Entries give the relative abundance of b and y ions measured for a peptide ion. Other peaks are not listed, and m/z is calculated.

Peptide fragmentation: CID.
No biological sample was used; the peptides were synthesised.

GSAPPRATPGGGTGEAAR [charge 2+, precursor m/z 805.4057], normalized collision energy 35
246.16 16 y2
313.15 20 b4
317.19 355 y3
388.19 1 y9^2
410.20 12 b5
418.22 4 b9^2
436.71 17 y10^2
446.24 29 y4
475.25 16 b11^2
487.24 11 y11^2
503.26 67 y5
522.76 17 y12^2
554.28 14 b13^2
566.30 240 b6
582.79 55 b14^2
600.81 54 y13^2
604.30 64 y6
637.34 100 b7
647.31 64 b15^2
649.33 56 y14^2
661.33 61 y7
682.83 50 b16^2
697.86 934 y15^2
718.35 171 y8
718.35 171 b17^2
733.38 216 y16^2
738.39 415 b8
775.37 155 y9
835.44 8 b9
872.42 999 y10
892.46 92 b10
949.48 91 b11
973.47 353 y11
1006.51 84 b12
1044.51 657 y12
1107.55 109 b13
1164.58 71 b14
1200.61 5 y13
1293.62 727 b15
1297.66 11 y14
1364.66 100 b16
1435.69 332 b17
1465.75 1 y16

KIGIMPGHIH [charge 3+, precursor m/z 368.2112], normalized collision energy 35
150.11 1 b3^2
156.08 71 y1
203.61 34 y3^2
232.12 2 y4^2
242.19 16 b2
269.16 30 y2
272.17 35 b5^2
280.65 999 y5^2
299.21 4 b3
320.70 5 b6^2
346.17 123 y6^2
402.71 14 y7^2
406.22 68 y3
412.29 508 b4
417.74 27 b8^2
431.22 190 y8^2
463.24 140 y4
474.28 13 b9^2
487.77 197 y9^2
543.33 243 b5
560.29 831 y5
691.33 37 y6
697.41 5 b7
804.42 4 y7
834.47 3 b8
861.44 4 y8

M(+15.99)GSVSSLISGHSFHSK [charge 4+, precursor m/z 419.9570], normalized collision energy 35
147.11 1 y1
186.11 1 y3^2
202.44 1 y5^3
205.06 6 b2
234.14 3 y2
267.13 4 y7^3
292.10 4 b3
296.14 11 y8^3
333.84 350 y9^3
371.53 225 y10^3
371.69 225 y6^2
391.16 59 b4
400.20 374 y7^2
400.54 374 y11^3
429.55 39 y12^3
443.71 714 y8^2
462.58 12 y13^3
478.20 26 b5
481.89 1 b14^3
491.59 66 y14^3
500.25 999 y9^2
510.60 26 y15^3
510.91 26 b15^3
518.27 1 y4
536.76 6 b11^2
556.80 225 y10^2
565.23 165 b6
580.27 3 b12^2
600.31 167 y11^2
605.30 7 y5
653.81 2 b13^2
678.31 204 b7
693.36 2 y13^2
742.36 2 y6
765.39 2 y15^2
791.40 6 b8
799.38 2 y7

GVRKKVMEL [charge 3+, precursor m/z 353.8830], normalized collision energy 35
132.10 106 y1
157.10 7 b2
157.10 7 b3^2
221.15 2 b4^2
261.14 14 y2
285.20 38 b5^2
310.18 92 y5^2
313.20 11 b3
334.73 79 b6^2
374.23 6 y6^2
392.18 6 y3
400.25 111 b7^2
441.29 11 b4
452.28 92 y7^2
464.77 999 b8^2
491.25 6 y4
501.81 8 y8^2
569.39 6 b5
619.35 3 y5
668.46 6 b6
747.44 1 y6

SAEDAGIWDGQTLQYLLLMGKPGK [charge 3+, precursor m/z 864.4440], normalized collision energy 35
288.12 24 b3
301.19 47 y3
309.18 10 y6^2
403.15 88 b4
422.26 11 y8^2
429.28 37 y4
474.18 169 b5
478.80 17 y9^2
486.30 113 y5
531.20 151 b6
560.33 19 y10^2
617.34 110 y6
624.36 20 y11^2
644.29 632 b7
680.90 25 y12^2
730.43 72 y7
731.43 101 y13^2
795.46 85 y14^2
823.97 754 y15^2
830.37 238 b8
843.51 123 y8
945.39 126 b9
956.60 59 y9
1002.42 33 b10
1031.06 999 y18^2
1119.66 33 y10
1130.47 28 b11
1146.07 30 b21^2
1194.60 52 b22^2
1217.13 124 y22^2
1231.52 23 b12
1247.72 26 y11
1344.61 8 b13
1360.80 6 y12
1461.85 20 y13
1472.67 4 b14
1646.93 4 y15
1974.98 1 b18

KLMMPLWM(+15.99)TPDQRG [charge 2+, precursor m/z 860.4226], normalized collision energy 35
360.20 943 y3
373.23 131 b3
475.23 22 y4
504.27 125 b4
524.26 29 b8^2
560.27 31 y9^2
572.28 352 y5
601.32 125 b5
608.79 86 y10^2
623.31 77 b10^2
673.33 283 y6
674.31 156 y11^2
714.40 389 b6
739.83 189 y12^2
796.38 507 y13^2
820.36 196 y7
822.91 999 b13^2
900.48 147 b7
1006.44 192 y8
1047.52 158 b8
1119.53 57 y9
1148.57 225 b9
1216.58 528 y10
1245.62 25 b10
1347.62 136 y11
1360.65 857 b11
1478.66 190 y12
1488.70 7 b12
1591.74 38 y13

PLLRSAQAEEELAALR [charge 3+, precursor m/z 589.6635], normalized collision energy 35
175.12 46 y1
180.12 2 y3^2
211.14 58 b2
272.18 20 y5^2
284.18 10 b5^2
288.20 136 y2
319.70 9 b6^2
324.23 31 b3
336.71 11 y6^2
359.24 433 y3
383.73 173 b7^2
401.23 37 y7^2
419.25 154 b8^2
430.28 869 y4
480.33 95 b4
483.77 342 b9^2
501.27 59 y9^2
543.36 481 y5
548.29 364 b10^2
565.30 104 y10^2
567.36 56 b5
612.81 999 b11^2
638.40 95 b6
644.33 27 y12^2
669.36 639 b12^2
672.40 409 y6
704.88 371 b13^2
722.38 61 y13^2
740.39 187 b14^2
766.46 211 b7
778.92 453 y14^2
796.94 36 b15^2
801.45 360 y7
835.47 133 y15^2
837.49 165 b8
930.49 145 y8
966.54 157 b9
1001.53 76 y9
1095.58 45 b10
1129.58 4 y10
1200.62 2 y11
1224.62 34 b11
1287.65 1 y12

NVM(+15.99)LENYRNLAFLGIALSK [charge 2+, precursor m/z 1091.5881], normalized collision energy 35
347.23 188 y3
361.15 75 b3
418.27 580 y4
460.28 17 y9^2
474.24 66 b4
531.35 147 y5
573.85 120 y11^2
575.77 159 b9^2
588.37 743 y6
603.28 182 b5
632.31 155 b10^2
667.83 380 b11^2
701.46 714 y7
717.32 167 b6
733.43 300 y13^2
741.36 470 b12^2
790.45 294 y14^2
797.91 362 b13^2
826.42 983 b14^2
848.52 906 y8
854.97 194 y15^2
880.39 203 b7
918.48 668 b16^2
919.56 478 y9
975.02 505 b17^2
985.03 366 y17^2
1018.54 594 b18^2
1032.65 191 y10
1034.57 558 y18^2
1036.49 302 b8
1146.69 227 y11
1150.53 197 b9
1263.61 416 b10
1302.79 266 y12
1334.65 999 b11
1465.85 250 y13
1481.72 848 b12
1579.90 296 y14
1594.80 891 b13
1651.83 235 b14
1708.94 149 y15
1764.91 604 b15
1822.02 83 y16
1835.95 318 b16
1949.03 195 b17

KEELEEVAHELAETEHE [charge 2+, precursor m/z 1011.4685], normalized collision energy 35
285.12 42 y2
387.19 13 b3
414.16 52 y3
479.21 17 y8^2
500.27 39 b4
515.21 198 y4
533.26 4 b9^2
583.26 11 y10^2
597.79 17 b10^2
629.31 85 b5
644.25 151 y5
654.33 7 b11^2
689.85 20 b12^2
697.32 48 y12^2
715.29 301 y6
754.37 33 b13^2
758.36 118 b6
761.84 15 y13^2
804.89 19 b14^2
818.38 27 y14^2
828.37 365 y7
857.43 292 b7
869.41 85 b15^2
882.90 183 y15^2
928.46 428 b8
937.94 999 b16^2
947.42 389 y16^2
957.42 290 y8
1065.52 295 b9
1094.47 561 y9
1165.51 694 y10
1194.56 292 b10
1264.58 260 y11
1307.65 347 b11
1378.68 315 b12
1393.62 206 y12
1507.73 422 b13
1522.67 102 y13
1608.78 92 b14
1635.75 78 y14
1737.82 337 b15
1764.79 17 y15
1893.83 5 y16

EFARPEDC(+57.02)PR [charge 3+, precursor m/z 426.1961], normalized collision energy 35
136.59 4 y2^2
175.12 6 y1
216.60 7 y3^2
272.17 46 y2
274.12 33 y4^2
277.12 5 b2
301.16 1 b5^2
348.16 6 b3
387.17 999 y6^2
423.19 1 b7^2
432.20 46 y3
465.22 586 y7^2
500.74 142 y8^2
503.21 4 b8^2
504.26 3 b4
547.23 98 y4
551.73 6 b9^2
574.27 1 y9^2
601.31 2 b5
676.27 11 y5
730.35 1 b6
773.32 143 y6
845.38 1 b7

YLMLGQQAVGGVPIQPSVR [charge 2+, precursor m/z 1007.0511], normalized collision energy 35
361.22 3 y3
408.20 8 b3
458.27 187 y4
505.29 1 y10^2
521.28 4 b4
578.30 7 b5
586.33 91 y5
590.35 3 y12^2
654.38 3 y13^2
699.41 5 y6
706.36 17 b6
796.47 999 y7
803.46 24 y16^2
834.42 24 b7
895.54 30 y8
905.45 42 b8
925.52 2 y18^2
952.56 69 y9
1009.58 4 y10
1061.54 39 b10
1108.65 68 y11
1118.57 43 b11
1179.68 47 y12
1217.63 595 b12
1307.74 30 y13
1427.77 73 b14
1435.80 8 y14
1492.82 23 y15
1555.83 167 b15
1605.91 3 y16
1652.88 1 b16
1736.95 1 y17
1838.98 11 b18

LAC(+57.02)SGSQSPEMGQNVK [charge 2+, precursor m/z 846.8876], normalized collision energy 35
246.18 5 y2
345.16 40 b3
360.22 70 y3
432.19 37 b4
451.72 2 y8^2
488.28 34 y4
489.21 42 b5
495.24 7 y9^2
545.30 293 y5
559.27 14 y10^2
576.24 58 b6
631.30 12 y12^2
674.81 18 y13^2
676.34 229 y6
704.30 168 b7
754.83 499 y14^2
790.35 54 y15^2
791.34 290 b8
805.39 36 y7
888.39 12 b9
902.44 999 y8
989.47 733 y9
1017.43 105 b10
1117.53 150 y10
1148.47 150 b11
1204.56 141 y11
1205.49 87 b12
1261.58 130 y12
1333.55 88 b13
1348.62 183 y13
1447.59 33 b14
1508.65 10 y14
1546.66 88 b15
1579.68 1 y15

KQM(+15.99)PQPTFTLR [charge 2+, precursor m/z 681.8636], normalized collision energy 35
257.16 30 b2
288.20 24 y2
315.16 2 b5^2
319.19 1 y5^2
367.71 10 y6^2
389.25 45 y3
404.20 72 b3
414.21 1 b7^2
431.74 3 y7^2
480.27 150 y8^2
501.25 11 b4
536.32 41 y4
538.27 6 b9^2
553.79 66 y9^2
617.82 163 y10^2
629.31 50 b5
637.37 21 y5
726.36 2 b6
734.42 425 y6
827.41 10 b7
862.48 32 y7
959.53 999 y8
974.48 28 b8
1075.52 12 b9
1106.57 223 y9
1188.61 31 b10
1234.62 35 y10